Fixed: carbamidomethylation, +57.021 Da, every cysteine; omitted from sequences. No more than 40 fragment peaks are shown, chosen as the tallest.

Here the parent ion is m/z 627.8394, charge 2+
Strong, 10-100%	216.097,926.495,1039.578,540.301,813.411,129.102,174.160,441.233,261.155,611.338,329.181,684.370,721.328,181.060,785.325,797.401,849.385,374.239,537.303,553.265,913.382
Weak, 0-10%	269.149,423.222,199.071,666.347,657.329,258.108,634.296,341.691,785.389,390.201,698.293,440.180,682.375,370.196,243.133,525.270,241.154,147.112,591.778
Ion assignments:
y1-H2O 129.102
y1 147.112
b2-NH3 199.071
b2 216.097
internal LE 243.133
y2 261.155
b3 329.181
y3 374.239
internal LEF 390.201
internal EFY 440.180
y4 537.303
internal LEFY 553.265
y5 684.370
y6 813.411
y7 926.495
y8 1039.578
ID: SQILEFYINK
Chance of being right: 0.99
Runners-up: none
Error: -1.1 ppm | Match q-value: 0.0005 | Neutral mass: 1253.664 Da | Order not shown by the fragments: S1-Q2

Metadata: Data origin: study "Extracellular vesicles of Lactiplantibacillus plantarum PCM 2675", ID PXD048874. Conditions of this sample: organism: Lactiplantibacillus plantarum; strain: PCM 2675; material: extracellular vesicles; medium: MRS agar. Cleaved with trypsin. Spectra were acquired on Q Exactive HF.